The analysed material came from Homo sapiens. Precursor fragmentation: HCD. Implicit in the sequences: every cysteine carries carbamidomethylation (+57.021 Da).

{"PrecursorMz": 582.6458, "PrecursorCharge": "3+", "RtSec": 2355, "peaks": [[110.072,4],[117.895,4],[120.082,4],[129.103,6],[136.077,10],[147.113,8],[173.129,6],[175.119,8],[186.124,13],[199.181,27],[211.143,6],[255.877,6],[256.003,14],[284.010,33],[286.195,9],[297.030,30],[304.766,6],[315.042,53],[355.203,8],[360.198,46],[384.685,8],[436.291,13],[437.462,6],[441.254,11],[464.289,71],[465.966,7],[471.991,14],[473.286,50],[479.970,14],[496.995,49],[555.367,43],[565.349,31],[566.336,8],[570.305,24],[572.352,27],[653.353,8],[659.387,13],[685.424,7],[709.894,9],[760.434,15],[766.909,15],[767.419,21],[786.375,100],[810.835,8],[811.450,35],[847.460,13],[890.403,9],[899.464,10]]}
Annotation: 175.119 y1 | 360.198 y3 | 473.286 y4 | 572.352 y5 | 659.387 y6 | 760.434 y7 | 847.460 y8 | 136.077 b2++ | 441.254 b4 | 570.305 b5 | 786.375 b7 | 899.464 b8 | 384.685 b7-H2O++
Peptide call: RNVAETDLSTSVLGQR
P(correct): 0.99
PTMs: none | Elemental formula: C71H124N24O27 | From protein: 2-Hydroxyacid oxidase 1 (HAO1, Q9UJM8) | Location: 55-70 | Protein's organism: Homo sapiens